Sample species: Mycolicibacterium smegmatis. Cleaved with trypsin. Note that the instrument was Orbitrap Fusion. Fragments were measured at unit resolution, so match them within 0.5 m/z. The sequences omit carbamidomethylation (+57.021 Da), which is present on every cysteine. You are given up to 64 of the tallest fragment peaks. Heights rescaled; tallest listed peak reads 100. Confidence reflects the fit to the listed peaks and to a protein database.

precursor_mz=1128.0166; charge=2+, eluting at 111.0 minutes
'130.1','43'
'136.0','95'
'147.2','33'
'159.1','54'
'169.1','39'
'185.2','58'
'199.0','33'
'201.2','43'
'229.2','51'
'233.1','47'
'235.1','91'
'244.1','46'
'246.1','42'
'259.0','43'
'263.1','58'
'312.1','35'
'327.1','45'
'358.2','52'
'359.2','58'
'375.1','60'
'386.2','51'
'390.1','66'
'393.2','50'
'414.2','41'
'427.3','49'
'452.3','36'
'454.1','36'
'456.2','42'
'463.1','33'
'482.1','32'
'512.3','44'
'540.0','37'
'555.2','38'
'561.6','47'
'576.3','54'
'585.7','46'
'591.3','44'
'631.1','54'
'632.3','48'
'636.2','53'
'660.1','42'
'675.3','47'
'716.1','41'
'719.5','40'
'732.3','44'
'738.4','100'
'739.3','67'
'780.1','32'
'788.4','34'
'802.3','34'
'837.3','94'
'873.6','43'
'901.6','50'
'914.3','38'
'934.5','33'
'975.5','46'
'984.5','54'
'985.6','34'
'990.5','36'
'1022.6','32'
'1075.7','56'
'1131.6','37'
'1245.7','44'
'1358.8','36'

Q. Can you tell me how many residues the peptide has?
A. Length: 21 residues.

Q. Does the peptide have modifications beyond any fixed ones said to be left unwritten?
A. Negative.

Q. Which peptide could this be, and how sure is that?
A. YVEEMGGMNLFFVFGSGGSAR
Confidence: 99%

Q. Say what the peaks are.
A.
246.1	y2
390.1	y4
591.3	y7
738.4	y8
837.3	y9
984.5	y10
1131.6	y11
1358.8	y13
263.1	b2
235.1	a2
985.6	y10 iso1

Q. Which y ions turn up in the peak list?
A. y2, y4, y7, y8, y9, y10, y11 and y13.

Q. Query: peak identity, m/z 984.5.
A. That's y10 at m/z 984.5, in other words the last 10 residues (FVFGSGGSAR), charge 1+.

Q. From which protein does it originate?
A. Branched-chain-amino-acid aminotransferase (ilvE, A0R066), residues 237 to 257.